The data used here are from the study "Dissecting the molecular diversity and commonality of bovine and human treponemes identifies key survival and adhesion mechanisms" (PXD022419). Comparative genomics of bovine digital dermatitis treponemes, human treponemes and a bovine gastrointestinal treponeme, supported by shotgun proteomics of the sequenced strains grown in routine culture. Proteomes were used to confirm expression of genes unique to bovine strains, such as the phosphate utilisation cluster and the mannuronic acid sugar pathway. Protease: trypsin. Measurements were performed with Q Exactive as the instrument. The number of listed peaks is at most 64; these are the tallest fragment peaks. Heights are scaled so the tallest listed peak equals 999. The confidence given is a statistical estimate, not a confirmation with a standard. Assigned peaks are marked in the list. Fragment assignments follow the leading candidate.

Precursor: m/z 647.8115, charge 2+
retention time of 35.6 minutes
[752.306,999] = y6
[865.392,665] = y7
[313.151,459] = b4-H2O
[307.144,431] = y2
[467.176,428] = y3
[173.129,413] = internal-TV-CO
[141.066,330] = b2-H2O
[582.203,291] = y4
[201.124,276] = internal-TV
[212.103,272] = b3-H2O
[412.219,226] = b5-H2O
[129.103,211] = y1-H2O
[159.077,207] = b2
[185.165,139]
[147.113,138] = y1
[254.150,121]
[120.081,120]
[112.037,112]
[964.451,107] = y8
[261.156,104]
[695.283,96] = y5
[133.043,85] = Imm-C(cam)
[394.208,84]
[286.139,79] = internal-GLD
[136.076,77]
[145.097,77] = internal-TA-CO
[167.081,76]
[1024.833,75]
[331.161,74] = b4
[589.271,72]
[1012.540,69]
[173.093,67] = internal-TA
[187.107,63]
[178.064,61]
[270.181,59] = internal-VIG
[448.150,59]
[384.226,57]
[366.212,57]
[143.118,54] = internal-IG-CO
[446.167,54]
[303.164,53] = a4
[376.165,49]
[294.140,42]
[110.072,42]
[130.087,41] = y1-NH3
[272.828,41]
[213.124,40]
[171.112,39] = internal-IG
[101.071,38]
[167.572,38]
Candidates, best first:
1) GTATVIGLDC[Carbamidomethyl]C[Carbamidomethyl]K, 99%
Modified residues: carbamidomethylation on C10 and carbamidomethylation on C11; Elemental formula: C52H91N15O19S2; Bonds covered: 9 of 11; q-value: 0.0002; Protein match: Desulfoferrodoxin/neelaredoxin (TPE_0071, S6A7S0); Precursor neutral mass: 1293.608 Da; Stretches of unproven order: G1-T2, A3-T4